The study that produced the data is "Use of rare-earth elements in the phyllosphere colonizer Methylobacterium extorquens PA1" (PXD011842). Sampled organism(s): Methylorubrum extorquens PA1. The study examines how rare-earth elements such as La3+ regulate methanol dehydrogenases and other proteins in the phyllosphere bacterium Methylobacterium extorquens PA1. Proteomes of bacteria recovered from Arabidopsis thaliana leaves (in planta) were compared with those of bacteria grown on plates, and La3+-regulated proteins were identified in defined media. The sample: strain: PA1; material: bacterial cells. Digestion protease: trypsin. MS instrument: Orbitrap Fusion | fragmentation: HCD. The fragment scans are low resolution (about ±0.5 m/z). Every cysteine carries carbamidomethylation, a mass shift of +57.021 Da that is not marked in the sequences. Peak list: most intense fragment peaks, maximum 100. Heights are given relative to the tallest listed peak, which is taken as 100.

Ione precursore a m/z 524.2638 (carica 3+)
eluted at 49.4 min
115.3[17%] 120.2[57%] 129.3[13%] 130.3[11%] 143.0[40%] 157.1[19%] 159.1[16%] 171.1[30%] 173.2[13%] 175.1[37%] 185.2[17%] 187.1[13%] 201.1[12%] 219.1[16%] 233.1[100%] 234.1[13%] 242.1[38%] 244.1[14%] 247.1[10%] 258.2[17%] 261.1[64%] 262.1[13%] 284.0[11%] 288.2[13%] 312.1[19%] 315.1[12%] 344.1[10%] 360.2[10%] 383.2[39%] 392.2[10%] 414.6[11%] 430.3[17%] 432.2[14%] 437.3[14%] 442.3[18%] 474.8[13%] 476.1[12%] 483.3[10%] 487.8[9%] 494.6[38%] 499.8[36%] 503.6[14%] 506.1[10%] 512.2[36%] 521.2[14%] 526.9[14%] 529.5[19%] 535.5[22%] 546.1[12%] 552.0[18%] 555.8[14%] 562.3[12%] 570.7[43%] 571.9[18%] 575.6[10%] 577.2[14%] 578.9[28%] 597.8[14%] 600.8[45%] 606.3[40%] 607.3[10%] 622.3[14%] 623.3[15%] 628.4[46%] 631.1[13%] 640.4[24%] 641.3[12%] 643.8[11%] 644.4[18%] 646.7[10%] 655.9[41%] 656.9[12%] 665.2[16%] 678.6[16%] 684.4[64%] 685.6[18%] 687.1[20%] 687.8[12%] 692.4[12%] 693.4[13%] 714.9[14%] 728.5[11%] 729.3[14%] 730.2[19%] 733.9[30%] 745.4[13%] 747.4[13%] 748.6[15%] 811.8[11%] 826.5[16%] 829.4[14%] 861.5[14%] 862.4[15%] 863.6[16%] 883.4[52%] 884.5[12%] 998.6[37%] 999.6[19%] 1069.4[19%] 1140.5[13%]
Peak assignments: y1 at 175.1, y2 at 312.1, y3 at 383.2, y4 at 512.2, y5 at 640.4, y6 at 826.5, y7 at 883.4, y7²⁺ at 442.3, y8²⁺ at 499.8, y9 at 1069.4, y9²⁺ at 535.5, y10 at 1140.5, y10²⁺ at 570.7, y11²⁺ at 606.3, y12²⁺ at 655.9, y13²⁺ at 729.3, b2 at 261.1, b3 at 360.2, b8 at 745.4, y5-H2O at 622.3, a2 at 233.1, imm. F at 120.2, imm. W at 159.1, y5 13C at 641.3, y7 13C at 884.5
Call: IFVAAADGWQEAHR (99%)
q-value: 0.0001 | Order taken from the database: none